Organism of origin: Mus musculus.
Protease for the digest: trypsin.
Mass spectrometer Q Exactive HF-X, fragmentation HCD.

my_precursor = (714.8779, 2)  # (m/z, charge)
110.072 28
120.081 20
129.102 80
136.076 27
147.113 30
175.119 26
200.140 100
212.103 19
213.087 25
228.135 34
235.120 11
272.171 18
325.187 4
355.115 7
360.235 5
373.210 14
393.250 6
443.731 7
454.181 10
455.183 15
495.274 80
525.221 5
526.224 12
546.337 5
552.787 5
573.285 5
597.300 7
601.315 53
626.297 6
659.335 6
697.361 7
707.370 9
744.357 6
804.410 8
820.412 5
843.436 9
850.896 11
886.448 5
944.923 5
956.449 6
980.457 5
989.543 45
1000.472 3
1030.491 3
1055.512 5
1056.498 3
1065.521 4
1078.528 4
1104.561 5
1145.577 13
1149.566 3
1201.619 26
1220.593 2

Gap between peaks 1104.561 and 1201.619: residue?
Taking the difference yields 97.058, in agreement with proline (P), residue mass 97.053.

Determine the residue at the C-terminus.
The residue is lysine (K).

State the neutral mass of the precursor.
1427.741 Da, the result of (m/z minus 1.00728) times 2.

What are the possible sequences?
NLPDPGKAQDFVK (99%)

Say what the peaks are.
  147.113 y1
  393.250 y3
  707.370 y6
  989.543 y9
  495.274 y9^2
  1104.561 y10
  552.787 y10^2
  1201.619 y11
  601.315 y11^2
  228.135 b2
  325.187 b3
  129.102 y1-18
  200.140 a2
  213.087 int. PD
  597.300 int. PGKAQD
  120.081 imm. F

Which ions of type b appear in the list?
b2 and b3.

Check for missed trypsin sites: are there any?
1 (after K7).

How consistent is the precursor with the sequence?
Theory gives m/z 714.8777; the error is then +0.3 ppm.